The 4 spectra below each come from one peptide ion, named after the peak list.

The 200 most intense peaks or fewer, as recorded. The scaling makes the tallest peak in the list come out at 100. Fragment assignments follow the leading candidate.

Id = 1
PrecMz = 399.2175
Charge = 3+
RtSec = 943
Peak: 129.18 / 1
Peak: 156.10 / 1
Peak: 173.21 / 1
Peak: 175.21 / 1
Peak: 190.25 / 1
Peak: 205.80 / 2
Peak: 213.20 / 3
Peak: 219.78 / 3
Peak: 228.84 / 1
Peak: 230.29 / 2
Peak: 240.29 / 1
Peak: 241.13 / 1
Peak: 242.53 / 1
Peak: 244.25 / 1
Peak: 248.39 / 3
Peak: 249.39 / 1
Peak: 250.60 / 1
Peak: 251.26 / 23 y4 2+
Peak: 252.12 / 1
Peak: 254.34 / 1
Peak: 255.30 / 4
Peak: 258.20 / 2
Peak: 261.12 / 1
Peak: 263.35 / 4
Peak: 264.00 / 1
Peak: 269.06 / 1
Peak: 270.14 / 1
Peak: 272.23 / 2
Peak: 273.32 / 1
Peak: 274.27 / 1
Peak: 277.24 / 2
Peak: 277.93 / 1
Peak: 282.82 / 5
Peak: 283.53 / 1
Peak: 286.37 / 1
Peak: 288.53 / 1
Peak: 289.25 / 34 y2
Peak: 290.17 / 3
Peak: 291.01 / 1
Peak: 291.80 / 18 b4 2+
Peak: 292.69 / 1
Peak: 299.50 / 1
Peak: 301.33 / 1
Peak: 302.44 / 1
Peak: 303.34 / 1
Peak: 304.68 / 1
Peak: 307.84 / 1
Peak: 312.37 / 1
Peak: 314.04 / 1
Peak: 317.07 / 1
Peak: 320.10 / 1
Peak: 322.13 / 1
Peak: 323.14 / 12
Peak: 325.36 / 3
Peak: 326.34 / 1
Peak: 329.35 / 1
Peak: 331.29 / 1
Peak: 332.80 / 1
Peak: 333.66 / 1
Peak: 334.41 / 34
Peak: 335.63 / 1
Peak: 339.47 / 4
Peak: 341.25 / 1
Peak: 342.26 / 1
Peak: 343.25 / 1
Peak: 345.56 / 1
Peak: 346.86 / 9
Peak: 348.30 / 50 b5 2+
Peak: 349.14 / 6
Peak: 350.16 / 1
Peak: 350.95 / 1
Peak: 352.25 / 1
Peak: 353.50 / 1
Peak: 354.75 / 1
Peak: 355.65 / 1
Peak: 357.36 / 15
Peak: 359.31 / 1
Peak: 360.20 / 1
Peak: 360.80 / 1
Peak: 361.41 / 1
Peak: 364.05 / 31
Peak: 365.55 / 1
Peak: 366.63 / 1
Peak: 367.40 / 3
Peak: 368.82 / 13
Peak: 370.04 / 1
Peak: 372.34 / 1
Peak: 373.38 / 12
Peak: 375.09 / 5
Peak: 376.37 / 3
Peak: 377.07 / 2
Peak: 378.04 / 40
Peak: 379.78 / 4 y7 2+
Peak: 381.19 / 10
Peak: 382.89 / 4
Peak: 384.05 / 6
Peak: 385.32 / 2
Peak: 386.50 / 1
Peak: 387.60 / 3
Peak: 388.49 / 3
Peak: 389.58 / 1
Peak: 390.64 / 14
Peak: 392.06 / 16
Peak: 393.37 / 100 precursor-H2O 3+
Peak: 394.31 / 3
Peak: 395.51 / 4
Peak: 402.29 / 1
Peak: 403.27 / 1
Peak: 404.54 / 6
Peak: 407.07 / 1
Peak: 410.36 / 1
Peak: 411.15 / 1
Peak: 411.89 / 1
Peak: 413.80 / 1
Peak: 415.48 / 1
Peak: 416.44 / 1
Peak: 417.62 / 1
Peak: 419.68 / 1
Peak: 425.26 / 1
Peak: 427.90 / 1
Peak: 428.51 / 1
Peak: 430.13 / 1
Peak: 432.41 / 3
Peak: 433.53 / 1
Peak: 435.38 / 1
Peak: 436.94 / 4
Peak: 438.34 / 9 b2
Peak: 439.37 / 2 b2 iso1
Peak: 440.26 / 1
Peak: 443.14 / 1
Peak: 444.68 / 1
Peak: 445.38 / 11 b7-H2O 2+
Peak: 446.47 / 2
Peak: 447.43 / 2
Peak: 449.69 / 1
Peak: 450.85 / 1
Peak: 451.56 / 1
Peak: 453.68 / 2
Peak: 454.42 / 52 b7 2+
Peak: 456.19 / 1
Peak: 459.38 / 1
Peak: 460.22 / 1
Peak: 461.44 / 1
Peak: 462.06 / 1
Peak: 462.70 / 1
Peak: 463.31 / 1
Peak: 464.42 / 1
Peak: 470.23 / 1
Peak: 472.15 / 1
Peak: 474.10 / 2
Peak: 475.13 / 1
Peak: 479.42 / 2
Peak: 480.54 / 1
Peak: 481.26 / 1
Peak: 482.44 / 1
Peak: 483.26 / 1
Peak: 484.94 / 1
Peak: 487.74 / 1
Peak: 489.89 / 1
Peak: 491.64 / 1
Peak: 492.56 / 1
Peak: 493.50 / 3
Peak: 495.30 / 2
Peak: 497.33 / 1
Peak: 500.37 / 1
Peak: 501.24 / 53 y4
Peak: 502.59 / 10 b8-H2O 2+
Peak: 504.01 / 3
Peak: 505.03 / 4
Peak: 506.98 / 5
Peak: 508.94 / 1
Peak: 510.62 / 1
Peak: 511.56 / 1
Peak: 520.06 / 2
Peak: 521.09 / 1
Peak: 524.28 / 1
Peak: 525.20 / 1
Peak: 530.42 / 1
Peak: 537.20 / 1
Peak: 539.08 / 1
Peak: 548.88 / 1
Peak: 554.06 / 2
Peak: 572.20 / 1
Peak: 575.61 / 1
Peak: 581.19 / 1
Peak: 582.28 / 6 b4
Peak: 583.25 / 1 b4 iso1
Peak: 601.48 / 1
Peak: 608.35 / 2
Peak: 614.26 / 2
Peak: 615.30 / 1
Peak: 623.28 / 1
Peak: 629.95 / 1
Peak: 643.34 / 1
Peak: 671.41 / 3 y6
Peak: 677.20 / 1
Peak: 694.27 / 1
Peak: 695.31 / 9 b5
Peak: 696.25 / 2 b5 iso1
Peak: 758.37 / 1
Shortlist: {"(tmt)-AHSGLPDNR": "secure"}
Molecular formula: C47[13C]4H83N16[15N]O16; Precursor neutral mass: 1194.631 Da

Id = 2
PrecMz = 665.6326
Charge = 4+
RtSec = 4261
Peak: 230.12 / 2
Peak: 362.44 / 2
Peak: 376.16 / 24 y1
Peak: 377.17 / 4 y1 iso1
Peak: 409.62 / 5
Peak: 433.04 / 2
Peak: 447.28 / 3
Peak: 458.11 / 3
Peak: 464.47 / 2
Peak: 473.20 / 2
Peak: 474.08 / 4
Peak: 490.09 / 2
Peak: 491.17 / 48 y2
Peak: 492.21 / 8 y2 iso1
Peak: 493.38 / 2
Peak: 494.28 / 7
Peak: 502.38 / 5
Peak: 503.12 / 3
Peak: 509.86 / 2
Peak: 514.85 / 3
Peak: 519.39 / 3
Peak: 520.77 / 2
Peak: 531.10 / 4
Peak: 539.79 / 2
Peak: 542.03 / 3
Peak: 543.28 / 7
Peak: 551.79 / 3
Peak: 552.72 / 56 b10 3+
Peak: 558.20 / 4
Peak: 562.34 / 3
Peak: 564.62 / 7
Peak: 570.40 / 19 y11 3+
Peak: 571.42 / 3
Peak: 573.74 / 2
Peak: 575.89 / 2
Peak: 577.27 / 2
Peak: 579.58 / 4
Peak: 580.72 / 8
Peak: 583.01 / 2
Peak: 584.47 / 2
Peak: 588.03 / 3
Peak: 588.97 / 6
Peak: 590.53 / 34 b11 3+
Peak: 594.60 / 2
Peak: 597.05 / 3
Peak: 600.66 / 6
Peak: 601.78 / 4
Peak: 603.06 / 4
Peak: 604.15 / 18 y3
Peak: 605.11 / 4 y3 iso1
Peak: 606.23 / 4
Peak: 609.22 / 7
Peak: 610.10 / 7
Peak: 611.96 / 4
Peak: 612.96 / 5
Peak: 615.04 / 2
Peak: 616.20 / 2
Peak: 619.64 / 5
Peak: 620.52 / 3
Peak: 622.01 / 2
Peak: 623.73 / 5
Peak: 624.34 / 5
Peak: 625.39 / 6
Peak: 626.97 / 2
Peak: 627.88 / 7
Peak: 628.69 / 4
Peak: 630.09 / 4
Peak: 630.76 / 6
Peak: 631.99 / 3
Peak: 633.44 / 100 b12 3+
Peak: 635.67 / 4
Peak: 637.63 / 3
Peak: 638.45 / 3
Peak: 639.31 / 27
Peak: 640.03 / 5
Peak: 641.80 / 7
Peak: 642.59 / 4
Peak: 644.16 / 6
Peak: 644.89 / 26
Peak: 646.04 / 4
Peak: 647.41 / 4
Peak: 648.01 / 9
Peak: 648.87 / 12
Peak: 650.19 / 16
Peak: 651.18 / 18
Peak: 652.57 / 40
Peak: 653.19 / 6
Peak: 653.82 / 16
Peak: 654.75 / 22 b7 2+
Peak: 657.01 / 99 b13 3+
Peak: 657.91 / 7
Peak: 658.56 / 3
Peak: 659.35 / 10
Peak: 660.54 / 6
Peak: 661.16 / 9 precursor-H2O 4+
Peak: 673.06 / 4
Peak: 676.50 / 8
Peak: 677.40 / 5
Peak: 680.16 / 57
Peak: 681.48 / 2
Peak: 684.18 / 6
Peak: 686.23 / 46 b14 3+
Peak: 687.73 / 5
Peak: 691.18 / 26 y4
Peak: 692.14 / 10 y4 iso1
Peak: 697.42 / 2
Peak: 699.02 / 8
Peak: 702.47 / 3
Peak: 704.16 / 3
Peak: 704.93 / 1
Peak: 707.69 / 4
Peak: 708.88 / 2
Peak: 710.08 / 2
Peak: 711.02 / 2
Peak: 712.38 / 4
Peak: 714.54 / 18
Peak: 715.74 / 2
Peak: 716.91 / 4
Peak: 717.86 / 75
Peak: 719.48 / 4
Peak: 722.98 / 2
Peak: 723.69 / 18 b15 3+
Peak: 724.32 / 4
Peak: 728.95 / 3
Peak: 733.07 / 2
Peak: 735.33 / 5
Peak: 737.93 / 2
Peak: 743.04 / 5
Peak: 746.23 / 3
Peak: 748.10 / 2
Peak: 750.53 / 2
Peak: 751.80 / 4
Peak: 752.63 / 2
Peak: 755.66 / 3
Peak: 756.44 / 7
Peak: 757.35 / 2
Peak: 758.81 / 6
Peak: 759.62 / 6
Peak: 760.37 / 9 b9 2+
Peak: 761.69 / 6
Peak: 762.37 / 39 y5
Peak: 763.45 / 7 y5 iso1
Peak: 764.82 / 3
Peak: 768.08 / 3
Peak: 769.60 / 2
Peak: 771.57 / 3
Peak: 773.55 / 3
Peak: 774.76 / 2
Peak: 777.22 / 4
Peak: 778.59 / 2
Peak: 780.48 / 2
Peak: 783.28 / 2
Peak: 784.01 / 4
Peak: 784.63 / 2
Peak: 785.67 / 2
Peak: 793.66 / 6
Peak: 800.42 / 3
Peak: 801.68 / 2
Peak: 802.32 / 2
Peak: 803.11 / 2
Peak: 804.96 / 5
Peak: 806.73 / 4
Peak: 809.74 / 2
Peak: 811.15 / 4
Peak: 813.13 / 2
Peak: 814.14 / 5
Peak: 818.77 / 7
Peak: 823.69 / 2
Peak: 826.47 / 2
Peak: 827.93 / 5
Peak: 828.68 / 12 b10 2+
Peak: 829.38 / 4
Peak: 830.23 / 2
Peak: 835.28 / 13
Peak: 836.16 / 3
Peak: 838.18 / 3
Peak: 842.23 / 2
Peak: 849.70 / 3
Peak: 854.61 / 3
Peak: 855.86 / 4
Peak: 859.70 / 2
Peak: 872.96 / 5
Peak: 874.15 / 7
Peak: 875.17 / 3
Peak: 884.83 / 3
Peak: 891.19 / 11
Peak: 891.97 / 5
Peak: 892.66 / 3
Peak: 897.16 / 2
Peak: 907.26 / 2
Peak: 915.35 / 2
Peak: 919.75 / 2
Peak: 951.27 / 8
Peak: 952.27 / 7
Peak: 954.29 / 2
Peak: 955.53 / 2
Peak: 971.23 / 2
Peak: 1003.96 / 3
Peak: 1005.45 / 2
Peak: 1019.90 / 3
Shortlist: {"(tmt)-QFLMSDK(tmt)PLHLEASLDK(tmt)": "probable"}
Molecular formula: C112[13C]12H202N25[15N]3O33S; Precursor neutral mass: 2658.501 Da

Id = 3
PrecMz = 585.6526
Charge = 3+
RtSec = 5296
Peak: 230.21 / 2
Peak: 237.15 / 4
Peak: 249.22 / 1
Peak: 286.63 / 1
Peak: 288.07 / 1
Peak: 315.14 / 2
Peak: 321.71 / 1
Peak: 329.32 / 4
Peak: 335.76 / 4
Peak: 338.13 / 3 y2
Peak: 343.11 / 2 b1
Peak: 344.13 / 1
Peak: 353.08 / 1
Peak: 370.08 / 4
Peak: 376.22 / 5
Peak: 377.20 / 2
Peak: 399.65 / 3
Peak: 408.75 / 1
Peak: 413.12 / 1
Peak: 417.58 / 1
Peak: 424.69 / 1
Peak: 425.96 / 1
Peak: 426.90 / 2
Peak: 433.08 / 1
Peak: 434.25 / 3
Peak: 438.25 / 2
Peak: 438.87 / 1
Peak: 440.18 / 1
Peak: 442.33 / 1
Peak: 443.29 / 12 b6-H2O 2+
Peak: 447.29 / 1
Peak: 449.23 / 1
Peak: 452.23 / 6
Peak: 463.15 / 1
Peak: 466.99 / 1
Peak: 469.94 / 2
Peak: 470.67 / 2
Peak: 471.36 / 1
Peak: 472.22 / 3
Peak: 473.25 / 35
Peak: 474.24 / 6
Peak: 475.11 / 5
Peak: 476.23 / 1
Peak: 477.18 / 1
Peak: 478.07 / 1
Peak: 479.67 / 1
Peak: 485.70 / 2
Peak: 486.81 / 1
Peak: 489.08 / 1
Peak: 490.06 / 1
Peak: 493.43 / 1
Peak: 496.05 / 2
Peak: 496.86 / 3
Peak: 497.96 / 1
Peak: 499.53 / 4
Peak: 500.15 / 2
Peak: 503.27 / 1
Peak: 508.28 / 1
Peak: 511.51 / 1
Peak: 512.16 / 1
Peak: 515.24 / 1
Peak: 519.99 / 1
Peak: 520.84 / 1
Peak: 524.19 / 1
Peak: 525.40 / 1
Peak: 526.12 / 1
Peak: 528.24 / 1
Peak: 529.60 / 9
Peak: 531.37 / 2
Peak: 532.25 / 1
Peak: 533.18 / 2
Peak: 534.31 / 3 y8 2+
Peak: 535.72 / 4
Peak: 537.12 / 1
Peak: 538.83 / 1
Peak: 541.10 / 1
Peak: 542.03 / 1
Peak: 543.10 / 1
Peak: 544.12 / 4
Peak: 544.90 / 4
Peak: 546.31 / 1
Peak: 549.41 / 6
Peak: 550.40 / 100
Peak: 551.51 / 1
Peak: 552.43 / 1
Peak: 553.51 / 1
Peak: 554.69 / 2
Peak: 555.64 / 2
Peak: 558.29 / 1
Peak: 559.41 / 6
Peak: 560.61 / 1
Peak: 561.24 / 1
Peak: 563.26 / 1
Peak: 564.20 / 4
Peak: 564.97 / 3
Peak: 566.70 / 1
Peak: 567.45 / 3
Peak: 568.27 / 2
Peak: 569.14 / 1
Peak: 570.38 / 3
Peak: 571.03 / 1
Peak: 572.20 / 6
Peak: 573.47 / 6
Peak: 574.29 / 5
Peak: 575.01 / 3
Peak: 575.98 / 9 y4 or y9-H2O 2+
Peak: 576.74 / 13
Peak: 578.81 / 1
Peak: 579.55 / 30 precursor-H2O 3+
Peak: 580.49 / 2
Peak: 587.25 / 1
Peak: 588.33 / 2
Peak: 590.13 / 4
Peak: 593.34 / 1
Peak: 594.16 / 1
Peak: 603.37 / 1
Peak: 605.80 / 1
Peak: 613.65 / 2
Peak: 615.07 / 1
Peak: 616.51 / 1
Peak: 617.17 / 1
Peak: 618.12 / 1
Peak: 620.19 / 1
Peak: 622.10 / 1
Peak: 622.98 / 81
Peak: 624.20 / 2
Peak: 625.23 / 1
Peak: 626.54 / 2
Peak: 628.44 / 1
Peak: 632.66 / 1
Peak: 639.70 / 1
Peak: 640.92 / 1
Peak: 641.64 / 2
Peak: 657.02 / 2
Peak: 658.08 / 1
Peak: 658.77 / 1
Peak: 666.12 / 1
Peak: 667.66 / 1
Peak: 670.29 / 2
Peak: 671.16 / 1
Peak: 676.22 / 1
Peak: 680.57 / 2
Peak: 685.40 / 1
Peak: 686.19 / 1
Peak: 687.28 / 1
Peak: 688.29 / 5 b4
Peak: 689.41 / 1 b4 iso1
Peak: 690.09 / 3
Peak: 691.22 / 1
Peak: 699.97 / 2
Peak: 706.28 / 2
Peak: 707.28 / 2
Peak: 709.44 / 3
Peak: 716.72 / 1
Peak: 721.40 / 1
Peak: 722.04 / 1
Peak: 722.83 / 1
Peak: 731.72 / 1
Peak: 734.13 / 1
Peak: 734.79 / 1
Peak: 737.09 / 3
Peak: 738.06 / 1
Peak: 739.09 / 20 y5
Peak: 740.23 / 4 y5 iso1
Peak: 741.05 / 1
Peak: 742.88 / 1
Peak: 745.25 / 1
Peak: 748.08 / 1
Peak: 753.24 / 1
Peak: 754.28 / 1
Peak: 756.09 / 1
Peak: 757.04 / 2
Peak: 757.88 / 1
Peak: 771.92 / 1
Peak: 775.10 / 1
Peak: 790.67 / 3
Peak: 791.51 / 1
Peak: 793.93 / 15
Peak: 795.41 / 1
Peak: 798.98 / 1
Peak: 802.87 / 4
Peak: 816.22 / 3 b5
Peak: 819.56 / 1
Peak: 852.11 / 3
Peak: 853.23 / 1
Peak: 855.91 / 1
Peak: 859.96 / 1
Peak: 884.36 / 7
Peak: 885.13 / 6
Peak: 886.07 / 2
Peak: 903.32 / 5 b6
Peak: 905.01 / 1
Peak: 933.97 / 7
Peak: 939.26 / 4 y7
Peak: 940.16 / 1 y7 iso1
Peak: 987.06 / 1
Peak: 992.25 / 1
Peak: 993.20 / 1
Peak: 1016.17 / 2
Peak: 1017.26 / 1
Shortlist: {"(tmt)-LPFTQSIYTHYR": "secure"}
Molecular formula: C80[13C]4H124N19[15N]O21; Precursor neutral mass: 1753.936 Da

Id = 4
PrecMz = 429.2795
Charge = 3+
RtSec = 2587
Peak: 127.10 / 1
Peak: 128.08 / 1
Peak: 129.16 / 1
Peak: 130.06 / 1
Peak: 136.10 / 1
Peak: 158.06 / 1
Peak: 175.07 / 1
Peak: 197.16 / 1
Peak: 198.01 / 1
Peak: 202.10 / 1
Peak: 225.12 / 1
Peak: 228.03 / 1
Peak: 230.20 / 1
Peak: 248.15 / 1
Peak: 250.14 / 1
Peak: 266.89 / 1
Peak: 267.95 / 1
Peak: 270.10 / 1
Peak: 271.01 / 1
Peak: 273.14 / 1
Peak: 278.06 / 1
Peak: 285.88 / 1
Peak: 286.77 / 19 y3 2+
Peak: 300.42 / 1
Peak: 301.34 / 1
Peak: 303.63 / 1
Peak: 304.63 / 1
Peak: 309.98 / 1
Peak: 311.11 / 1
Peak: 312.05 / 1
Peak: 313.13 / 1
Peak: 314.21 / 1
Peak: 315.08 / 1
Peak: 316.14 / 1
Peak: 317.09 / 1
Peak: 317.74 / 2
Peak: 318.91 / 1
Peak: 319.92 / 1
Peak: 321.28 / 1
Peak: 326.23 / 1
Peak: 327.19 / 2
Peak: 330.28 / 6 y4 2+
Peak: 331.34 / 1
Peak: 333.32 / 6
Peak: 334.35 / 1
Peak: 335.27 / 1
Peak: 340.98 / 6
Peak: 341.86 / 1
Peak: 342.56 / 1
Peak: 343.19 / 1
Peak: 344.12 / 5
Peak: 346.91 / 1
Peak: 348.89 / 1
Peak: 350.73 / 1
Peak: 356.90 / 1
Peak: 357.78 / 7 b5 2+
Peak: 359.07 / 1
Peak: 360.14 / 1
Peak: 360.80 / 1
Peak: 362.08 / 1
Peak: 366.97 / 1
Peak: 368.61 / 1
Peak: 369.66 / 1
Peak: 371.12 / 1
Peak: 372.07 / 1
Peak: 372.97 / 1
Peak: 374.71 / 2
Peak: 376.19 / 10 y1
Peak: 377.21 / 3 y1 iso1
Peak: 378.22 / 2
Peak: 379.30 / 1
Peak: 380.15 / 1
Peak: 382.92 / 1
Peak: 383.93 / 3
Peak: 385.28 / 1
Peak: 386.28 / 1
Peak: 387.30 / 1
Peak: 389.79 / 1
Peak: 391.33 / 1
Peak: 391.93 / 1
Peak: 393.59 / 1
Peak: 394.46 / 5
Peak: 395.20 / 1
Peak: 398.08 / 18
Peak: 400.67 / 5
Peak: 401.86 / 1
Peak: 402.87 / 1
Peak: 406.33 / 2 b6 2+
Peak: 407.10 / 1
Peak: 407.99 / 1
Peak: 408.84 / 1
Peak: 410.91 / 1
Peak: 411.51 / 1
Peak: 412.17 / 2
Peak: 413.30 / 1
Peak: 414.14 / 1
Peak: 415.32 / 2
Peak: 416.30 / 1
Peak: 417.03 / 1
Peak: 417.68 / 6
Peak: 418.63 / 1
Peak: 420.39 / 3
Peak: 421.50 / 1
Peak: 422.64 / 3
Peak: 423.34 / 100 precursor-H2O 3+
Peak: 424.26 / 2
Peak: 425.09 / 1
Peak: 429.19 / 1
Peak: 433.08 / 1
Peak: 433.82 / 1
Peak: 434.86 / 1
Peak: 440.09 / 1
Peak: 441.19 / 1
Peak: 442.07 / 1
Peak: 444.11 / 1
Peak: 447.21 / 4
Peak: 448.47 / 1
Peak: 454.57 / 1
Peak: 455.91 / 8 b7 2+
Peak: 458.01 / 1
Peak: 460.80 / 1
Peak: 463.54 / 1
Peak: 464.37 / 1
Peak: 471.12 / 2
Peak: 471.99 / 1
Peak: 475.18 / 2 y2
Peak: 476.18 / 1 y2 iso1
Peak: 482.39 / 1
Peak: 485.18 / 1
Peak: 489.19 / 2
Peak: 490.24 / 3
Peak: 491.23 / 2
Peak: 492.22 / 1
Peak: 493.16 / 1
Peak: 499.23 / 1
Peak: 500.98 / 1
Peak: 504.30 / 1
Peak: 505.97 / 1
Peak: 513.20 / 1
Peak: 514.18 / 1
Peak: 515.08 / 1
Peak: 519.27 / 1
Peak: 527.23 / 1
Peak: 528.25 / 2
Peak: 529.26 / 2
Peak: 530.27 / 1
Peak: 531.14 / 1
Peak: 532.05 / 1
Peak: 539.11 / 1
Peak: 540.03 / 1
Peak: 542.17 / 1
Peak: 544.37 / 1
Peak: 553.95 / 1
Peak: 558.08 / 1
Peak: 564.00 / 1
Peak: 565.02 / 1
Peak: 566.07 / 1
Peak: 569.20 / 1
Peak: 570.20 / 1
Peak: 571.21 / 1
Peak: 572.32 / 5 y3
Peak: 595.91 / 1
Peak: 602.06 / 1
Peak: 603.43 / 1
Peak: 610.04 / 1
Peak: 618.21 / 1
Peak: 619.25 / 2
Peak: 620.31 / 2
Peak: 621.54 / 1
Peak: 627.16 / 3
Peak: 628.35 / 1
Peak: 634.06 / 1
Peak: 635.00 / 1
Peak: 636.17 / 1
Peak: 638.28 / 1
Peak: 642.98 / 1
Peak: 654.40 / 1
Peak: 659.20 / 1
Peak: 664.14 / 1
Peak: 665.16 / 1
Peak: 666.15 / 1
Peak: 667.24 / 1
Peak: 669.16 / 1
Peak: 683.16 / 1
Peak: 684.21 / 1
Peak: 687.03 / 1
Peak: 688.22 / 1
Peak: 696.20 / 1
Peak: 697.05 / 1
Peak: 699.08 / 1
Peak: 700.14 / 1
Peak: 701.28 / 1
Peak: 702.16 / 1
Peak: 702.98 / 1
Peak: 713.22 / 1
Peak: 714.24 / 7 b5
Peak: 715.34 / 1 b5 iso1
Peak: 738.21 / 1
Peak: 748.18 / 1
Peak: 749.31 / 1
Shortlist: {"(tmt)-AVLNSPVK(tmt)": "probable"}
Molecular formula: C53[13C]8H106N12[15N]2O15; Precursor neutral mass: 1284.817 Da

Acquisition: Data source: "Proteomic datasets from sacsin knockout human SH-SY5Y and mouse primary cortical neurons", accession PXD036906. The sample was obtained from Mus musculus. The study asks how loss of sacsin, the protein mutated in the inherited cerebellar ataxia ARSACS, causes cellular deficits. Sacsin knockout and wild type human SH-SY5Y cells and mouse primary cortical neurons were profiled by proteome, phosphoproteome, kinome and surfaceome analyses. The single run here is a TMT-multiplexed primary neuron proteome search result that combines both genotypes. Digested with trypsin. Note that fragmentation was by CID. The fragment scans are low resolution (about ±0.5 m/z).